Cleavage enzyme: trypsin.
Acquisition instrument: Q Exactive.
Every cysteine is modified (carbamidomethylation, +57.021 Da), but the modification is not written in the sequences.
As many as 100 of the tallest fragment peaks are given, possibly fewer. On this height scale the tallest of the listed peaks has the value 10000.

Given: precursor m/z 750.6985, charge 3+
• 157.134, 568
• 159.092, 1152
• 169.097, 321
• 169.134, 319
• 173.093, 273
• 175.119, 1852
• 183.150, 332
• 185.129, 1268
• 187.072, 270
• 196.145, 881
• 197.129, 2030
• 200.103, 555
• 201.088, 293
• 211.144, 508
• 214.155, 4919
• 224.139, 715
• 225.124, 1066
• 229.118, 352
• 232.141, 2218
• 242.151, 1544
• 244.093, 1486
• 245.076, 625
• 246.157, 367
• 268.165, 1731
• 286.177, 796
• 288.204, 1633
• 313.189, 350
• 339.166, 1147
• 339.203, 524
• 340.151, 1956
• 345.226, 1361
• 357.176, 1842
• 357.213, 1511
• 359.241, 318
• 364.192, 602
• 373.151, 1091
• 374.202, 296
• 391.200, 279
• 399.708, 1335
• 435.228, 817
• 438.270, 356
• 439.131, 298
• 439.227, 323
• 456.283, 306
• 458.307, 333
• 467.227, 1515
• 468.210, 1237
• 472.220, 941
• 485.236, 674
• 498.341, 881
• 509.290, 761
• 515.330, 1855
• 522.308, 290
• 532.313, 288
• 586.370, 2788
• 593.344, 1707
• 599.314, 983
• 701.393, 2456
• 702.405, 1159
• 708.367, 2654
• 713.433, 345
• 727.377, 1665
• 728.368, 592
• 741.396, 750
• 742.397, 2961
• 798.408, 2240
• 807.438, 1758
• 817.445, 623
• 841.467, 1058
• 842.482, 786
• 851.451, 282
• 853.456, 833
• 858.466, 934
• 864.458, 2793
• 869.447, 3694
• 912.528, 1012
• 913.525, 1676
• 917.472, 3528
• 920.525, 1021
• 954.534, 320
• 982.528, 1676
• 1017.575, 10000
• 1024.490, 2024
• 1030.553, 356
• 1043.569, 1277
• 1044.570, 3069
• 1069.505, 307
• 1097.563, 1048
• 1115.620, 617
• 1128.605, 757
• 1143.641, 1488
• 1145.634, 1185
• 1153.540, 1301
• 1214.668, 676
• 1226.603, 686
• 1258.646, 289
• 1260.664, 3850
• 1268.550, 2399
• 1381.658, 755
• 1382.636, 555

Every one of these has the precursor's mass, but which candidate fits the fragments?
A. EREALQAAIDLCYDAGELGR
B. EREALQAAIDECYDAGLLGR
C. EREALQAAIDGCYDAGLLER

The peptide is EREALQAAIDECYDAGLLGR (B). The b and y ions that match come to 15 for A, 22 for B and 13 for C.

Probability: 0.99
Ions assigned: 175.119 is y1, 232.141 is y2, 244.093 is DAG internal, 313.189 is ALQ internal, 345.226 is y3, 364.192 is b6^2, 391.200 is b7-17^2, 399.708 is b7^2, 435.228 is b8^2, 439.131 is CYD internal, 458.307 is y4, 515.330 is y5, 586.370 is y6, 599.314 is b5, 701.393 is y7, 727.377 is b6, 798.408 is b7, 851.451 is b8-18, 864.458 is y8, 869.447 is b8, 954.534 is a9, 982.528 is b9, 1024.490 is y9, 1097.563 is b10, 1153.540 is y10, 1226.603 is b11, 1268.550 is y11, 1381.658 is y12
Apparently also in the isolation window: QIDQPLVDAYLAR (2+, m/z 751.40): 242.151 is b2, 246.157 is y2, 357.176 is b3, 359.241 is y3, 485.236 is b4, 522.308 is y4, 593.344 is y5, 708.367 is y6, 807.438 is y7, 920.525 is y8, 1017.575 is y9, 1145.634 is y10, 1260.664 is y11